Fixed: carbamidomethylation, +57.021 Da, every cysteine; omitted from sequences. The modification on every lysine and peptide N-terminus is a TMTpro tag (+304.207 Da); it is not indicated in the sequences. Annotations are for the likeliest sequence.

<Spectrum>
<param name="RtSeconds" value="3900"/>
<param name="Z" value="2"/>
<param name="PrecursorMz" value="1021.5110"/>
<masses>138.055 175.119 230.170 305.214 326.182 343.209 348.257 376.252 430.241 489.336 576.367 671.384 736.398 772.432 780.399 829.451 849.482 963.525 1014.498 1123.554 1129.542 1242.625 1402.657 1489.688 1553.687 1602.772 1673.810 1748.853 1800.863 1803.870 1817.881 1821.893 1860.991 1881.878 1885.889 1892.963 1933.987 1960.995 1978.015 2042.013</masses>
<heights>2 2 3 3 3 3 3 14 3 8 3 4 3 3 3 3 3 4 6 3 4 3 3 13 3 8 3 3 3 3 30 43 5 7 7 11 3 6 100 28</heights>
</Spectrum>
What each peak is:
2042.013  prec
376.252  b1
1489.688  y13-CH4SO
1602.772  y14-CH4SO
489.336  b2
963.525  b6
671.384  y6
1129.542  y10-CH4SO
348.257  a1
849.482  b5
343.209  y3
1402.657  y12-CH4SO
326.182  y3-NH3
576.367  b3
1553.687  y13
430.241  y4
1242.625  y11-CH4SO
736.398  b4
305.214  tag ion
1123.554  b7
772.432  y7
175.119  y1
Rank 1: AISCLNCM(+15.99)TQLSPAR - 0.99
Molecular formula: C77[13C]7H145N23[15N]2O27S3 | Error: -0.2 ppm | Matched intensity: 34% | Cleavages seen: 12 of 14 | Protein: Wolframin ER transmembrane glycoprotein (Wfs1, E9PT53) | Protein positions: 897-911 | Organism: Rattus norvegicus | Observed mass: 2041.007 Da

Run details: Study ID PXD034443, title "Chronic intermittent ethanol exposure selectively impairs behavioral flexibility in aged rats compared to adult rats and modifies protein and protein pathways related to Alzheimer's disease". The sample derives from Rattus norvegicus. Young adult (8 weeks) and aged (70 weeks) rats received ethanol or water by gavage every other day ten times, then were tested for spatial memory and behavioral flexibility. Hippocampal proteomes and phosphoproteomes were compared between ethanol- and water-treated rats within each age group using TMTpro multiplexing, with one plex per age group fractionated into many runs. The enzyme used for digestion was trypsin. Instrument for these spectra: Q Exactive HF.